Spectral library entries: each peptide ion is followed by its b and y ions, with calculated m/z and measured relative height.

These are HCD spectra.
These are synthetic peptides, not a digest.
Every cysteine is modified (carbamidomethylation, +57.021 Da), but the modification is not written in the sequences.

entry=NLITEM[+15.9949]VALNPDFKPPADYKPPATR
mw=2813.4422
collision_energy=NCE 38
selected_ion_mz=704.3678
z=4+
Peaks
175.119;14 y1
222.632;2 y4^2
228.134;73 b2
271.158;19 y5^2
276.167;22 y2
341.218;30 b3
347.204;2 y3
416.737;4 y7^2
442.266;4 b4
444.257;18 y4
509.769;2 y9^2
541.309;97 y5
558.296;17 y10^2
567.298;8 y15^3
571.309;3 b5
605.313;4 y16^3
606.822;100 y11^2
669.404;9 y6
670.870;8 y12^2
718.344;3 b6
744.404;5 y13^2
801.913;3 b14^2
801.917;3 y14^2
832.468;24 y7
850.440;26 b15^2
850.444;26 y15^2
888.450;2 b8
898.966;2 b16^2
907.465;10 y16^2
947.495;9 y8
964.007;4 y17^2
999.526;7 y18^2
1018.532;5 y9
1115.577;19 b10
1115.584;19 y10
1212.629;96 b11
1212.637;96 y11
1340.732;5 y12
1487.801;2 y13
1699.872;2 b15
1699.880;2 y15

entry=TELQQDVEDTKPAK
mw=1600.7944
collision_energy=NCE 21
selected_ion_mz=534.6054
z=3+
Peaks
147.113;1 y1
218.150;1 y2
231.098;63 b2
272.676;3 y5^2
315.203;3 y3
330.190;1 y6^2
344.182;9 b3
394.711;2 y7^2
443.298;1 y4
444.245;5 y8^2
472.240;3 b4
501.759;5 y9^2
544.345;2 y5
565.788;16 y10^2
600.299;1 b5
629.817;22 y11^2
659.372;2 y6
686.359;100 y12^2
715.326;3 b6
728.352;1 b13^2
750.881;5 y13^2
788.415;3 y7
814.394;1 b7
887.483;1 y8
943.437;1 b8
1002.510;1 y9
1058.464;1 b9
1130.569;1 y10
1159.511;1 b10

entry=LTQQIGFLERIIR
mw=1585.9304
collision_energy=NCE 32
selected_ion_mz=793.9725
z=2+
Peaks
175.119;100 y1
215.139;7 b2
288.203;9 y2
343.198;7 b3
401.287;14 y3
471.256;36 b4
473.795;4 y7^2
502.306;7 y8^2
557.388;27 y4
558.848;5 y9^2
584.340;8 b5
593.833;5 b10^2
622.877;8 y10^2
686.907;24 y11^2
737.430;29 y12^2
788.430;7 b7
799.515;5 y6
1003.605;31 y8
1030.557;5 b9
1116.689;15 y9
1186.658;8 b10
1244.747;9 y10
1299.742;8 b11
1372.806;4 y11
1412.826;37 b12

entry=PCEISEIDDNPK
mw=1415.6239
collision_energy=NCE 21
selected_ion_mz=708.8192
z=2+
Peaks
147.113;6 y1
244.166;36 y2
258.091;95 b2
358.208;30 y3
387.133;76 b3
473.235;31 y4
500.217;83 b4
587.249;20 b5
588.262;33 y5
660.293;48 y11^2
701.346;32 y6
716.292;19 b6
829.376;16 b7
830.389;29 y7
917.421;100 y8
944.403;18 b8
1030.505;43 y9
1059.430;15 b9
1159.548;65 y10
1173.473;12 b10
1319.578;16 y11

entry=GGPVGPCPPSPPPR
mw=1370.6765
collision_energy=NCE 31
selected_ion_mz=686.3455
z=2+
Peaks
175.119;3 y1
212.103;25 b3
272.172;2 y2
311.171;8 b4
368.193;13 b5
369.224;4 y3
374.211;26 y7^2
454.226;2 y8^2
465.246;1 b6
466.277;26 y4
502.753;10 y9^2
531.263;11 y10^2
553.309;4 y5
625.276;10 b7
629.324;20 y12^2
650.362;10 y6
657.835;1 y13^2
747.415;70 y7
906.414;5 b10
907.445;9 y8
1004.498;74 y9
1061.520;100 y10
1160.588;9 y11
1197.572;1 b13

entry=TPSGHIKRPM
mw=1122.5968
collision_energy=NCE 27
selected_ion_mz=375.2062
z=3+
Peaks
199.108;3 b2
247.111;5 y2
322.699;5 y5^2
343.161;1 b4
391.229;15 y6^2
403.212;6 y3
419.739;14 y7^2
463.255;79 y8^2
511.782;100 y9^2
531.307;20 y4
644.391;14 y5
781.450;2 y6
838.472;2 y7
925.504;2 y8

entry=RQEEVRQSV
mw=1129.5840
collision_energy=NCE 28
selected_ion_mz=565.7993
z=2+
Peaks
205.118;16 y2
285.167;8 b2
399.714;54 b6^2
414.210;26 b3
463.744;27 b7^2
489.278;10 y4
507.260;29 b8^2
543.252;100 b4
588.346;87 y5
642.321;25 b5
717.389;23 y6
798.422;11 b6
846.432;13 y7
974.490;52 y8